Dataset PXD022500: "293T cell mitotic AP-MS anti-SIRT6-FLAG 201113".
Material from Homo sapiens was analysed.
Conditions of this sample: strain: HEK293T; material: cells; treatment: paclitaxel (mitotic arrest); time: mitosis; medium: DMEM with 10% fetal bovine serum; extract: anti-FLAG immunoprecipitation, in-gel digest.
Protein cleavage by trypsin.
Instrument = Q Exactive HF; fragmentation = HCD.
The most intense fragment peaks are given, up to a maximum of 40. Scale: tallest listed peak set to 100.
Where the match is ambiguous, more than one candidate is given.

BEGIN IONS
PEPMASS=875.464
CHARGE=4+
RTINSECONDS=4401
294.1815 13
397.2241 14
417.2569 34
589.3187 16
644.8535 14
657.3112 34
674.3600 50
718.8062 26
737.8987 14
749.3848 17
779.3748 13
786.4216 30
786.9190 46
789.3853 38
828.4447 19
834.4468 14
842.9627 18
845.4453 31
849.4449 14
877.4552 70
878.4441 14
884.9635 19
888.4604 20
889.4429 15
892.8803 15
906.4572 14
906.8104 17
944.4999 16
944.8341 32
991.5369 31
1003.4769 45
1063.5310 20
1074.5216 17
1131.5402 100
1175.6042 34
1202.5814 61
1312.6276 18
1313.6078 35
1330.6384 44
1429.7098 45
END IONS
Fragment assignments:
- 397.22: internal-PLW
- 417.26: y3+
- 657.31: y13-NH3++
- 674.36: y6+
- 789.39: y7+
- 828.44: y16++
- 849.44: b17-H2O++
- 888.46: y8+
- 991.54: y19++
- 1003.48: y9+
- 1074.52: y10+
- 1131.54: y11+
- 1202.58: y12+
- 1312.63: y13-H2O+
- 1313.61: y13-NH3+
- 1330.64: y13+
- 1429.71: y14+
Top candidate: GNTPLWLAANGGHLDVVQLLVQAGADVDAADNRK, probability 90%
Modifications: none
Share of listed intensity explained: 54%
Cleavages seen: 12 of 33
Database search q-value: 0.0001
Protein: Ankyrin repeat domain-containing protein 17 (ANKRD17, O75179)
Location: 1353-1386
Organism: Homo sapiens
Precursor neutral mass: 3497.827 Da